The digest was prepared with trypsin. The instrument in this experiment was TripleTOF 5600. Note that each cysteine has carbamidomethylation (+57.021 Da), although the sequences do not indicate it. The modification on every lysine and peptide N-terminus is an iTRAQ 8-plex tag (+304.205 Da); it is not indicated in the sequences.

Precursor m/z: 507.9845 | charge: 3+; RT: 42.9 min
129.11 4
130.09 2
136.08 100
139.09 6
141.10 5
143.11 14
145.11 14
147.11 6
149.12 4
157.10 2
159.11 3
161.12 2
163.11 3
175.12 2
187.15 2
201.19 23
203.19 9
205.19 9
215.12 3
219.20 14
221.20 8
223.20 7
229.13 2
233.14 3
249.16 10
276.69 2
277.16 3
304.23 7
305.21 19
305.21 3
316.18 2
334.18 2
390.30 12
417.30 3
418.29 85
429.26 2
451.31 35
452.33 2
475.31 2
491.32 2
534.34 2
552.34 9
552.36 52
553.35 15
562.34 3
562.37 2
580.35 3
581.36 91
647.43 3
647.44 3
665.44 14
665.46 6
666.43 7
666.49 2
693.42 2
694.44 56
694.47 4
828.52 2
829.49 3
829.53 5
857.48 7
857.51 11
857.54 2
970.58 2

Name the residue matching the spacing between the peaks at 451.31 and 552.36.
With a residue mass of 101.05, threonine (T) matches the gap of 101.05.

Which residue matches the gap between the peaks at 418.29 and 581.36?
Peak-to-peak difference 163.07; matches tyrosine (Y), residue mass 163.06.

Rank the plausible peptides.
{"IYLYLTK": "99%"}

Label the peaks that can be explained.
b2+ 581.36
b1+ 418.29
b3+ 694.44
y2+ 552.36
y1+ 451.31
whole tag 305.21
y3+ 665.44
a1+ 390.30
b4+ 857.51
y3-H2O+ 647.44
y4+ 828.52
b5+ 970.58
y2-H2O+ 534.34

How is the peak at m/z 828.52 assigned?
The signal at m/z 828.52 is annotated y4+: the last 4 residues (YLTK), charge 1+.

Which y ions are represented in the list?
y1, y2, y3 and y4.

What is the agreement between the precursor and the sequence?
A theoretical m/z of 507.9882 puts the error at -7.3 ppm.

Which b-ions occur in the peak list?
b1, b2, b3, b4 and b5.